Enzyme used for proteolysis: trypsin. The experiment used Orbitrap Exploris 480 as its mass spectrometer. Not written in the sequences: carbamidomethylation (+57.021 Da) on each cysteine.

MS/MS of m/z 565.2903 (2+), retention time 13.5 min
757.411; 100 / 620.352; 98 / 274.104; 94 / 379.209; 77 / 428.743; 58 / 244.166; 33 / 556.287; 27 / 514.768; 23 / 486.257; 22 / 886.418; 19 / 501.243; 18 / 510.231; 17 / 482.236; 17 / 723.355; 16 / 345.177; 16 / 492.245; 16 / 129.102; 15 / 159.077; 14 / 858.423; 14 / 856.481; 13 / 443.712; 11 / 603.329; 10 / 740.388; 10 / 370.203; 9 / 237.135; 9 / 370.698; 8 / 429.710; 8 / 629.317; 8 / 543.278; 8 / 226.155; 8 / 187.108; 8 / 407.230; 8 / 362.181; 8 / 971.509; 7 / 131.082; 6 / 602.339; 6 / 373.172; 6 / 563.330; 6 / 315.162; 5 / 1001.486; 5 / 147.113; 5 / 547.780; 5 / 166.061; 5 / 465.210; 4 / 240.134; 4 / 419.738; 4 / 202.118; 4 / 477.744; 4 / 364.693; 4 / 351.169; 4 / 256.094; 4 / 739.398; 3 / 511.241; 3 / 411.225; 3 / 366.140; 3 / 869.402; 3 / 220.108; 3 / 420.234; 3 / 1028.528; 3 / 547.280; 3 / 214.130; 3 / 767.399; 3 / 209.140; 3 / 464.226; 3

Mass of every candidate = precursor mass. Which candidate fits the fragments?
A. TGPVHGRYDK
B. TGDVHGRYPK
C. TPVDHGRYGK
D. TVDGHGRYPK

TGDVHGRYPK, choice B.

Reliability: near certain, 99%
Fragment ions:
y6	757.411
y5	620.352
b3	274.104
y6++	379.209
y7++	428.743
y2	244.166
prec-H2O++	556.287
y9++	514.768
y8++	486.257
b8	886.418
b5	510.231
a5	482.236
b7	723.355
a4	345.177
y1-H2O	129.102
b2	159.077
a8	858.423
y7	856.481
b8++	443.712
y5-NH3	603.329
y6-NH3	740.388
internal VH	237.135
y6-NH3++	370.698
y2-H2O	226.155
y3	407.230
b7++	362.181
y8	971.509
a2	131.082
b4	373.172
y4	563.330
y1	147.113
y8-NH3++	477.744
b3-H2O	256.094
y7-NH3++	420.234
y9	1028.528
internal GR	214.130
internal VH-CO	209.140